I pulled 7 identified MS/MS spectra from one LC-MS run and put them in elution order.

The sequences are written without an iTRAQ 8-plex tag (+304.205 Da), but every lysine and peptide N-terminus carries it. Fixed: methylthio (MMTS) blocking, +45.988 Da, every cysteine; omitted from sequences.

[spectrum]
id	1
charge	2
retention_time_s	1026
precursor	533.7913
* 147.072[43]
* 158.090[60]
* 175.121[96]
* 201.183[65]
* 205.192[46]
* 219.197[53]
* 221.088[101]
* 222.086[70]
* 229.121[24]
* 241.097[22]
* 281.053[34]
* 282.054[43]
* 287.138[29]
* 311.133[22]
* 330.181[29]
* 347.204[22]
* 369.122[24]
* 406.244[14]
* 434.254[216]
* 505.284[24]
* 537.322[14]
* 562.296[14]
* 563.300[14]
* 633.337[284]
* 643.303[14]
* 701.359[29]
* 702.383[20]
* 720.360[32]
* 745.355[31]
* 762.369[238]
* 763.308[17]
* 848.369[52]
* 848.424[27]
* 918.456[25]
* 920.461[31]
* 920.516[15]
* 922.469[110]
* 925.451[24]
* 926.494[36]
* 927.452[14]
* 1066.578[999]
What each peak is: 175.12 y1 +R, 347.20 y3 +TA, 562.30 y5 +QS, 633.34 y6 +A, 434.25 b1 +E, 505.28 b2 +A, 158.09 y1-NH3, 330.18 y3-NH3, 702.38 b4-H2O, 1066.58 p, 287.14 int(AQS)
Top hit: EAQSTAR
Probability correct: 0.95
Formula: C36[13C]7H75N14[15N]O16; Calculated mass: 1065.5721 Da; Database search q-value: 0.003; Order taken from the database: Q3-S4, T5-A6

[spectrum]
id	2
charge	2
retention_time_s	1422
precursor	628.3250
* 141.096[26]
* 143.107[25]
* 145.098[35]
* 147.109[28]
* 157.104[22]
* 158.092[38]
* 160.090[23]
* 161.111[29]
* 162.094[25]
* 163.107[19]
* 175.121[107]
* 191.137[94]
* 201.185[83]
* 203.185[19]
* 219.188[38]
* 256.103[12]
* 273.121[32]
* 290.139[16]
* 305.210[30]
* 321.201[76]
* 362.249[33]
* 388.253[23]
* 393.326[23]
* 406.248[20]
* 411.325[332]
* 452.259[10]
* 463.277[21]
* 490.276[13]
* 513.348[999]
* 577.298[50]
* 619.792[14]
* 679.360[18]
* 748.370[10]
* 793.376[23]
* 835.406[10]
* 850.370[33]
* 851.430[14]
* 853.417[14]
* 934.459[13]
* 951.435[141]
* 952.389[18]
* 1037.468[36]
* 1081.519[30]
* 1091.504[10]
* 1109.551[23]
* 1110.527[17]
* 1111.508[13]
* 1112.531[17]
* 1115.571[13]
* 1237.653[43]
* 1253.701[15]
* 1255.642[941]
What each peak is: 175.12 y1 +R, 577.30 y5, 793.38 y7 +SE, 463.28 b2 +TG, 679.36 b4 +SE, 853.42 b6 +SS, 1081.52 b8 +ID, 158.09 y1-NH3, 273.12 y2-NH3, 748.37 b5-H2O, 835.41 b6-H2O, 1255.64 p
Top hit: TGSESSIDR
Probability correct: 0.90
Formula: C43[13C]7H86N15[15N]O21; Calculated mass: 1254.6359 Da; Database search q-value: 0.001; Order taken from the database: T1-G2, S3-E4, I7-D8

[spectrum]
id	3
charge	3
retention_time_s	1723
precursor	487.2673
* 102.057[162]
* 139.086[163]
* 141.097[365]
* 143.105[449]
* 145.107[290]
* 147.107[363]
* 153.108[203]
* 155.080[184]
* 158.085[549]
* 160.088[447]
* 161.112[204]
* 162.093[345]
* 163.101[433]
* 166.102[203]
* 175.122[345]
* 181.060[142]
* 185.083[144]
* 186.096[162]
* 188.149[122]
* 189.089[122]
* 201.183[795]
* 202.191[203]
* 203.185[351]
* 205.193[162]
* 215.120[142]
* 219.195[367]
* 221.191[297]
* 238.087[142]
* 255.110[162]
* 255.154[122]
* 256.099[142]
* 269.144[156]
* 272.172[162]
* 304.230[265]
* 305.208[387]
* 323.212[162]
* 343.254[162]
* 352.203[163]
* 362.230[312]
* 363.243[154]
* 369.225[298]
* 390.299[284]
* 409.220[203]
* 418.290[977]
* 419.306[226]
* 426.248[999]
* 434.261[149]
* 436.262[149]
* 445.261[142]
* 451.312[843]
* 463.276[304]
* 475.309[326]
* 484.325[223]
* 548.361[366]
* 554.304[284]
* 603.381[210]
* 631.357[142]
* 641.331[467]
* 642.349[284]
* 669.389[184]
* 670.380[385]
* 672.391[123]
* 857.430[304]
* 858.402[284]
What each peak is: 175.12 y1 +R, 272.17 y2 +P, 369.23 y3 +P, 426.25 y4 +G, 554.30 y5 +Q, 641.33 y6 +S, 418.29 b1 +L, 475.31 b2 +G, 603.38 b3 +Q, 352.20 y3-NH3, 409.22 y4-NH3, 269.14 y5-NH3^2+, 672.39 b4-H2O, 390.30 a1, 102.06 imm. E
Top hit: LGQSESQGPPR
Probability correct: 0.99
Formula: C54[13C]7H102N19[15N]O21; Calculated mass: 1458.7734 Da; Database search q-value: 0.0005; Order taken from the database: S4-E5

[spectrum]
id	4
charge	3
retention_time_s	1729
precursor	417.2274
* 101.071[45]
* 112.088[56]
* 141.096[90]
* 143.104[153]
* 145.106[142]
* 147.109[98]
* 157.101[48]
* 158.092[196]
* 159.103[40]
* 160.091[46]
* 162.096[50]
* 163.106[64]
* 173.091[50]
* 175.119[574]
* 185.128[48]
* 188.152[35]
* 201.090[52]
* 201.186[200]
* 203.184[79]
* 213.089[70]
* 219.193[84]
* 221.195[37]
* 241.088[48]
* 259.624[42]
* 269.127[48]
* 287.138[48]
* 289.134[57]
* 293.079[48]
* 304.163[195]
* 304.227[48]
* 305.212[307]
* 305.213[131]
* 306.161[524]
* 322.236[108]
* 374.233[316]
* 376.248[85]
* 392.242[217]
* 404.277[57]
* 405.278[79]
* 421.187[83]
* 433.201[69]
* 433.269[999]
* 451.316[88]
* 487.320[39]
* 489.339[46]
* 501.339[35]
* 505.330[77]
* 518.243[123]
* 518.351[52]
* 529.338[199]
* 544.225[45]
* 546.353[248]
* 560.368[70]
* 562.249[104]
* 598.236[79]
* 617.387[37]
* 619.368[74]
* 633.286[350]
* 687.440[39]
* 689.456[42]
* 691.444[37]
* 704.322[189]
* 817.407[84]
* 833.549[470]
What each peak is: 175.12 y1 +R, 304.16 y2 +E, 433.20 y3 +E, 562.25 y4 +E, 633.29 y5 +A, 704.32 y6 +A, 817.41 y7 +L, 433.27 b1 +Q, 546.35 b2 +L, 617.39 b3 +A, 158.09 y1-NH3, 287.14 y2-NH3, 529.34 b2-NH3, 405.28 a1, 518.35 a2, 185.13 int(LA), 101.07 imm. Q, 112.09 imm. R-NH3, 305.21 whole tag
Top hit: QLAAEEER
Probability correct: 0.99
Formula: C45[13C]7H88N15[15N]O19; Calculated mass: 1248.6617 Da; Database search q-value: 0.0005; Order taken from the database: none

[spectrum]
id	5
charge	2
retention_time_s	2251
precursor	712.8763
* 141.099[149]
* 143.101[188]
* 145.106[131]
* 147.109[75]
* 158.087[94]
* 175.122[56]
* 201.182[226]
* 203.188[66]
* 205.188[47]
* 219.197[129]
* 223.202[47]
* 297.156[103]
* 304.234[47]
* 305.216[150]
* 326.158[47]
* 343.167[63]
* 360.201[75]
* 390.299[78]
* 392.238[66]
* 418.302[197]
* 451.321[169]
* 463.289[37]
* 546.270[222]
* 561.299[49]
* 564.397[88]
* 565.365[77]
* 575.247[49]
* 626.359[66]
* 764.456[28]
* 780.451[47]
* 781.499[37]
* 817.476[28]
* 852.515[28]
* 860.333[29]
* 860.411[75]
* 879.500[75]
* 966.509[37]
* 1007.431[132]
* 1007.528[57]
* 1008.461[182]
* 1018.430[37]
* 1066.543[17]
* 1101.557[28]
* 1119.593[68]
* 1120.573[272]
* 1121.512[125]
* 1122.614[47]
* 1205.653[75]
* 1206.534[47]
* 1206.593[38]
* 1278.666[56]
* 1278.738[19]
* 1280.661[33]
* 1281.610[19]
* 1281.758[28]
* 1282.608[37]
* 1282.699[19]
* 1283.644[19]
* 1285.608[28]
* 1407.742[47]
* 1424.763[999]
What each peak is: 175.12 y1 +R, 360.20 y3 +GQ, 546.27 y5 +GE, 860.41 y8 +AQD, 418.30 b1 +I, 565.37 b2 +F, 764.46 b4 +AQ, 879.50 b5 +D, 390.30 a1, 1424.76 p, 305.22 whole tag
Top hit: IFAQDGEGQR
Probability correct: 0.99
Formula: C54[13C]7H97N18[15N]O20; Calculated mass: 1423.7362 Da; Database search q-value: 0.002; Order taken from the database: A3-Q4, G6-E7, G8-Q9

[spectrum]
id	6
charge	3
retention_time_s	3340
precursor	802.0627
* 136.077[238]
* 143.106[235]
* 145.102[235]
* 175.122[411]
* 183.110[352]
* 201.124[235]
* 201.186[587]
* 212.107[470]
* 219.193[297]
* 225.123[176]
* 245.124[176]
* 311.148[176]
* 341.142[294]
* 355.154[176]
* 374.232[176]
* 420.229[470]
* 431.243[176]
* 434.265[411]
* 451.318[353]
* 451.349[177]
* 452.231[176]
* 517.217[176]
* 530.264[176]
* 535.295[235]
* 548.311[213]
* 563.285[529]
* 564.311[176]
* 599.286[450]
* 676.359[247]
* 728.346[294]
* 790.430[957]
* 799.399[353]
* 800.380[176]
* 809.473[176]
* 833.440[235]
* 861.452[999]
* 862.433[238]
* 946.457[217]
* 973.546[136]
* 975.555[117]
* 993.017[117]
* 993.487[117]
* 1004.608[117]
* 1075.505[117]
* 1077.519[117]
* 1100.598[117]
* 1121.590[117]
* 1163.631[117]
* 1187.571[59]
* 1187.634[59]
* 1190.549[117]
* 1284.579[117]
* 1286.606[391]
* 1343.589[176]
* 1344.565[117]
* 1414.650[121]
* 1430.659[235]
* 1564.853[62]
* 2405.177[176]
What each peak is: 175.12 y1 +R, 452.23 y3 +YN, 599.29 y4 +F, 728.35 y5 +E, 946.46 y7 +FA, 1075.51 y8 +E, 1286.61 y10 +PN, 1343.59 y11 +G, 1430.66 y12 +S, 434.27 b1 +E, 790.43 b4 +ELN, 861.45 b5 +A, 1100.60 b8-H2O, 535.30 a2, 136.08 imm. Y
Top hit: EELNAISGPNEFAEFYNR
Probability correct: 0.99
Formula: C100[13C]7H158N27[15N]O35; Calculated mass: 2403.1650 Da; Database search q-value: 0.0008; Order taken from the database: E2-N4, P9-N10, F12-A13, Y16-N17

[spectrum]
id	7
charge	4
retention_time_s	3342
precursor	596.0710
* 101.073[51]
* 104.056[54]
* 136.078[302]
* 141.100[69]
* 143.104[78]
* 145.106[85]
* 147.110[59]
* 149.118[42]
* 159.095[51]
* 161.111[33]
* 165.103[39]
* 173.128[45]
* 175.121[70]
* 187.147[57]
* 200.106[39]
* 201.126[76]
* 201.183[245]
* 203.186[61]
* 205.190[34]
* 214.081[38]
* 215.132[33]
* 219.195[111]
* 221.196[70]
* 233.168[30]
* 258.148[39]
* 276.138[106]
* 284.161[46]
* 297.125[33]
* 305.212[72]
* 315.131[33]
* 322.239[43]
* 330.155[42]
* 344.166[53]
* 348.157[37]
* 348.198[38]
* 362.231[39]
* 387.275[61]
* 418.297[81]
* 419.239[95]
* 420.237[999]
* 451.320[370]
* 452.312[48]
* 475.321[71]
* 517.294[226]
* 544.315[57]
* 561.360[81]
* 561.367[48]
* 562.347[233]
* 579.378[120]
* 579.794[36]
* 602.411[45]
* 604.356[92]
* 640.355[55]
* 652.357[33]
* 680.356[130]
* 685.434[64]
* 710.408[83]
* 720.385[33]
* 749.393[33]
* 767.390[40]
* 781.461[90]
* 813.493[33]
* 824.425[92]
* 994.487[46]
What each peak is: 451.32 y1 +K, 579.38 y2 +Q, 710.41 y3 +M, 781.46 y4 +A, 420.24 b1 +D, 517.29 b2 +P, 680.36 b3 +Y, 767.39 b4 +S, 824.43 b5 +G, 561.37 y2-H2O, 562.35 y2-NH3, 994.49 b7-H2O, 652.36 a3, 173.13 int(IS-CO), 201.13 int(IS), 348.16 int(PYS), 136.08 imm. Y, 305.21 whole tag
Top hit: DPYSGSTISLFQAMQK
Probability correct: 0.99
Formula: C92[13C]14H169N25[15N]2O32S; Calculated mass: 2380.2558 Da; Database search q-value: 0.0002; Order taken from the database: S6-Q12

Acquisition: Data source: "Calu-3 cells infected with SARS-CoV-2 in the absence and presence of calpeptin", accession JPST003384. In terms of species, the sample is from Homo sapiens. Conditions of this sample: strain: Calu-3; material: cells. Peptides were generated by digestion with trypsin. Mass spectrometer used: TripleTOF 5600.